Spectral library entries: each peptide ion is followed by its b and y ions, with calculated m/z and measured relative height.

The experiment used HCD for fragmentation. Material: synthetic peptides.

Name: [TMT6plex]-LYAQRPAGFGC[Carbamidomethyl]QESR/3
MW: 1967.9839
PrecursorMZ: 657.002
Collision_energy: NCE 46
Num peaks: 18
175.119 93 y1
262.151 93 y2
343.254 100 b1
391.194 7 y3
431.261 5 b5++
506.318 99 b2
519.252 13 y4
543.817 16 b8++
577.355 56 b3
617.351 8 b9++
645.861 11 b10++
679.283 5 y5
705.413 23 b4
736.304 19 y6
883.373 8 y7
940.394 18 y8
1011.431 16 y9
1108.484 45 y10

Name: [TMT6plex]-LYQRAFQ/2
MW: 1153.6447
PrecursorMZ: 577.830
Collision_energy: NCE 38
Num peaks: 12
147.076 100 y1
294.145 61 y2
343.254 88 b1
395.742 95 b4++
431.261 36 b5++
504.795 50 b6++
506.318 99 b2
521.283 26 y4
634.376 45 b3
649.342 19 y5
812.405 78 y6
1008.583 7 b6

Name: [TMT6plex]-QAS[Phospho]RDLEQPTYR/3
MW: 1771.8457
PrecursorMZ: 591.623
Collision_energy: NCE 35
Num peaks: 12
175.119 93 y1
268.645 11 y4++
338.182 12 y2
358.229 19 b1
429.266 8 b2
439.230 7 y3
536.283 100 y4
589.302 13 y9++
664.341 51 y5
793.384 23 y6
906.468 21 y7
1021.495 10 y8

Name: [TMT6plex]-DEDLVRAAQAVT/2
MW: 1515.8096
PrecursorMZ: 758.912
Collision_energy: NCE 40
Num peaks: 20
120.066 5 y1
219.134 5 y2
345.197 45 b1
474.240 19 b2
479.264 25 b6++
514.782 6 b7++
550.301 15 b8++
589.267 100 b3
614.330 61 b9++
649.849 41 b10++
699.383 19 b11++
702.351 87 b4
716.405 4 y7
801.419 42 b5
815.473 7 y8
928.557 40 y9
1043.584 9 y10
1099.594 5 b8
1172.627 21 y11
1298.690 8 b10

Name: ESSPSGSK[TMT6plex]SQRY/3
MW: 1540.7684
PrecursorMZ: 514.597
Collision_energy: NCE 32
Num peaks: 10
182.081 3 y1
217.082 3 b2
455.769 5 y5++
499.285 10 y6++
527.796 48 y7++
553.273 8 y4
571.312 88 y8++
619.838 100 y9++
663.354 30 y10++
706.870 5 y11++

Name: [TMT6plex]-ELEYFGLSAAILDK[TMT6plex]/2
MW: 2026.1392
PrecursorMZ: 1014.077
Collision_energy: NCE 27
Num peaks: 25
359.213 21 b1
376.276 100 y1
472.297 15 b2
491.303 19 y2
601.339 37 b3
604.387 25 y3
717.471 11 y4
764.403 23 b4
788.508 13 y5
859.545 10 y6
911.471 23 b5
946.577 22 y7
968.493 9 b6
1059.661 5 y8
1081.577 16 b7
1116.683 18 y9
1168.609 6 b8
1239.646 4 b9
1263.751 9 y10
1310.683 5 b10
1423.767 6 b11
1426.814 7 y11
1555.857 2 y12
1651.878 5 b13
1668.941 2 y13

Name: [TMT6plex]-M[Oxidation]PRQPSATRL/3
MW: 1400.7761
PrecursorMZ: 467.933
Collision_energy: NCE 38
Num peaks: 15
132.102 10 y1
288.203 4 y2
315.683 16 b3++
322.690 23 y6++
377.206 31 b1
379.713 6 b4++
389.251 10 y3
460.288 21 y4
471.755 9 b6++
507.274 11 b7++
513.296 82 y9++
547.320 34 y5
557.797 7 b8++
644.373 100 y6
772.431 25 y7

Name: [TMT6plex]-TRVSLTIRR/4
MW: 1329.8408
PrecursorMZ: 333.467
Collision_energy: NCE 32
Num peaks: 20
175.119 100 y1
222.656 5 y3++
244.163 37 b2++
273.180 8 y4++
293.697 5 b3++
329.722 16 y5++
331.218 21 b1
334.217 17 y8+++
337.213 64 b4++
373.238 69 y6++
386.250 14 b8+++
393.755 23 b5++
422.772 38 y7++
444.279 21 b6++
487.319 10 b2
500.821 8 y8++
545.352 10 y4
578.872 5 b8++
745.468 4 y6
844.536 4 y7

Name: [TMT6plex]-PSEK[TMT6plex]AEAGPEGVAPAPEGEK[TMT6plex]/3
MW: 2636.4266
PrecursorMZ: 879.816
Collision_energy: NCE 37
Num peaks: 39
376.276 34 y1
394.721 55 y5++
414.255 4 b2
430.240 6 y6++
450.781 6 b4++
478.766 7 y7++
486.300 6 b5++
505.318 6 y2
514.285 5 y8++
543.298 6 b3
550.821 33 b6++
562.340 48 y3
586.340 19 b7++
614.851 32 b8++
663.377 6 b9++
691.382 13 y4
705.377 1 y12++
727.898 34 b10++
756.409 100 b11++
788.435 86 y5
805.943 60 b12++
841.462 46 b13++
859.472 15 y6
889.988 2 b14++
900.555 4 b4
925.507 4 b15++
956.525 55 y7
971.593 4 b5
1027.562 18 y8
1100.635 7 b6
1171.672 5 b7
1183.652 3 y10
1228.694 7 b8
1409.747 1 y12
1454.789 2 b10
1466.769 1 y13
1511.811 2 b11
1610.879 2 b12
1681.916 1 b13

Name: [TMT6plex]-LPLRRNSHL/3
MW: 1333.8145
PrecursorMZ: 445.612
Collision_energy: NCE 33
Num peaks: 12
132.102 47 y1
269.161 71 y2
343.254 100 b1
355.250 21 b4++
356.193 12 y3
433.300 29 b5++
470.236 12 y4
490.322 35 b6++
496.791 53 y8++
533.838 68 b7++
602.367 38 b8++
626.337 18 y5

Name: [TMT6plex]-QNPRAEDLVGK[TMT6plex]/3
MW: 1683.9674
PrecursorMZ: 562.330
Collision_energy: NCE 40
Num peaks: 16
358.229 14 b1
363.216 11 b4++
376.276 6 y1
433.297 55 y2
463.256 18 b6++
472.272 39 b2
520.770 100 b7++
532.366 27 y3
577.312 11 b8++
607.359 9 y9++
626.846 10 b9++
645.450 40 y4
664.380 23 y10++
760.477 11 y5
960.556 9 y7
1040.532 8 b7

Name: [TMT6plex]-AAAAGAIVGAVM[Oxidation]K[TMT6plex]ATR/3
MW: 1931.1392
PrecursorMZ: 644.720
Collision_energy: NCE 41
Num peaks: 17
175.119 59 y1
276.167 7 y2
301.207 35 b1
347.204 4 y3
352.734 5 y4++
372.244 19 b2
443.282 30 b3
514.319 19 b4
571.340 47 b5
642.377 100 b6
645.892 8 y10++
704.462 5 y4
755.461 41 b7
854.530 9 b8
911.551 7 b9
982.588 7 b10
1078.624 4 y8

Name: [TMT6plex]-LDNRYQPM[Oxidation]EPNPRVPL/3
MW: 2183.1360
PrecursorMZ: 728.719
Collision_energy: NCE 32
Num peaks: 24
229.155 51 y2
328.223 5 y3
343.254 9 b1
364.716 15 b4++
396.740 6 y7++
446.248 7 b5++
458.281 100 b2
510.277 26 b6++
558.804 4 b7++
572.324 4 b3
581.377 19 y5
583.305 13 y10++
632.321 7 b8++
695.420 5 y6
696.843 39 b9++
792.473 63 y7
802.390 30 b11++
863.938 45 y14++
891.489 2 b5
921.515 9 y8
978.502 5 b14++
1019.547 3 b6
1165.603 9 y10
1392.678 2 b9